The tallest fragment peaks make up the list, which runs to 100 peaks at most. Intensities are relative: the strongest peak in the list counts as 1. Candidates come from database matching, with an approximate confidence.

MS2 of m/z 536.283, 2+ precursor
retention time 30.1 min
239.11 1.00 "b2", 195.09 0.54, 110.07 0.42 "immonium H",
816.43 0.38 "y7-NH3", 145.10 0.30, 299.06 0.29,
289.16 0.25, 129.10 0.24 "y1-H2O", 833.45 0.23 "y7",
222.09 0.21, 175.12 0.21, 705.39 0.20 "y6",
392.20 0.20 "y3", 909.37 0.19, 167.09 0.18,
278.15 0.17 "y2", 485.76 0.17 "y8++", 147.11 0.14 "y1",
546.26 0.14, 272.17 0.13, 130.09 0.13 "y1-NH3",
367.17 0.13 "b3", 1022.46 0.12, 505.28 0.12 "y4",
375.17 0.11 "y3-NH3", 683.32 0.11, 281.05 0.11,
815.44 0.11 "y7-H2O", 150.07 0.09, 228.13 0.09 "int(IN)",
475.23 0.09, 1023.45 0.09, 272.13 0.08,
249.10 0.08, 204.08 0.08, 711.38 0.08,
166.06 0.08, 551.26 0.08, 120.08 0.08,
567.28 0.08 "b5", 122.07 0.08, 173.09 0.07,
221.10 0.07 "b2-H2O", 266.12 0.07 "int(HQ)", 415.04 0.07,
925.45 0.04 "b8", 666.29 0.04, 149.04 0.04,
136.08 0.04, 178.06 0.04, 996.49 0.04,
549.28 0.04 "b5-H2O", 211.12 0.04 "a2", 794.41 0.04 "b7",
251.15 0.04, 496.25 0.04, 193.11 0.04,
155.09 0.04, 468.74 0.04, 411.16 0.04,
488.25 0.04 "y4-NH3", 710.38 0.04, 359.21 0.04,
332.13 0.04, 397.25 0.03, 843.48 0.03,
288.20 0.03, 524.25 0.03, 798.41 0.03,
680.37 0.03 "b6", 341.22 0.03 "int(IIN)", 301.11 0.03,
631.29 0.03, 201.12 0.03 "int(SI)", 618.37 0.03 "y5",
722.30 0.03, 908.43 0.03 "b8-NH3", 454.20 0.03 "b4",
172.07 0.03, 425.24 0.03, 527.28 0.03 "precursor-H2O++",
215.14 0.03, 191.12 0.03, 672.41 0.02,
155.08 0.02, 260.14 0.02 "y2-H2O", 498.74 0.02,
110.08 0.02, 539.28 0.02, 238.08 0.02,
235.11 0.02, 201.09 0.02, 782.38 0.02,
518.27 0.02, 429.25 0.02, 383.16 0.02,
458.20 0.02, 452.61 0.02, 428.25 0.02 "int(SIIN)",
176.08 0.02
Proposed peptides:
1) THQSIINMK, very strong, 99%
Formula: C45H78N14O14S; Calculated monoisotopic mass: 1070.5543 Da; Matched intensity: 47%; Source protein: Cyclin-dependent kinase 13 (CDK13, Q14004); Location: 760-768; Neutral mass: 1070.551 Da; Stretches of unproven order: none

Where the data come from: Origin (species): Homo sapiens. MS/MS fragmentation: HCD.